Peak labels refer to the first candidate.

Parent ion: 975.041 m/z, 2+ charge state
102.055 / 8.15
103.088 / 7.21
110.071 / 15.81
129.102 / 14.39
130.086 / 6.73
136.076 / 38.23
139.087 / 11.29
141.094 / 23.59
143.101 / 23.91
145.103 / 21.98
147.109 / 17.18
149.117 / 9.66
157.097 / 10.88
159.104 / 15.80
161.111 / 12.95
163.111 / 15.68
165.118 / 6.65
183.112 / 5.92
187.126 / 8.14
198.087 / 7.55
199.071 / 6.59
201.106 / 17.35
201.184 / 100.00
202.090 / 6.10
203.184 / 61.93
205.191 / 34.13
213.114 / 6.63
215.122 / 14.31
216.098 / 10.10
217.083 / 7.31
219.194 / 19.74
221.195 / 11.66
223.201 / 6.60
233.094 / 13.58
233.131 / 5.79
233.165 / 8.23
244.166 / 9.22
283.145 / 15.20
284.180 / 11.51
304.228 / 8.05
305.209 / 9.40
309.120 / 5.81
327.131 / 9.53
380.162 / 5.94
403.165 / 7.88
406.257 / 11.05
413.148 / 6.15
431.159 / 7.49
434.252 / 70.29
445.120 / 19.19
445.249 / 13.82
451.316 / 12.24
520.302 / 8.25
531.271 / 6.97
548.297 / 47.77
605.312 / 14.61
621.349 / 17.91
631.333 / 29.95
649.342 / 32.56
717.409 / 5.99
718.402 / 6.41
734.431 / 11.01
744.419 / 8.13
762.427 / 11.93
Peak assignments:
| m/z | ion |
|---|---|
| 102.055 | immonium E |
| 136.076 | immonium Y |
| 305.209 | intact tag |
| 406.257 | a1 |
| 434.252 | b1 |
| 451.316 | y1 |
| 520.302 | a2 |
| 531.271 | b2-NH3 |
| 548.297 | b2 |
| 621.349 | a3 |
| 631.333 | b3-H2O |
| 649.342 | b3 |
| 734.431 | a4 |
| 744.419 | b4-H2O |
| 762.427 | b4 |
Best match: [iTRAQ8plex]-ENTLFYSEIPK[iTRAQ8plex]
ID confidence: confident, 99%
Elemental formula: C76[13C]14H141N19[15N]2O26 | Calculated mass: 1948.0767 Da | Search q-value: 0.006 | From protein: dipeptidyl-peptidase IV (Dpp8, A6J5D8) | Precursor neutral mass: 1948.067 Da | Order not shown by the fragments: F5-P10

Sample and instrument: The sample originates from Rattus rattus. Sample conditions: material: INS-1E insulinoma cells; strain: INS-1E. The enzyme used for digestion was trypsin. Run on LTQ Orbitrap Velos, fragmented with HCD.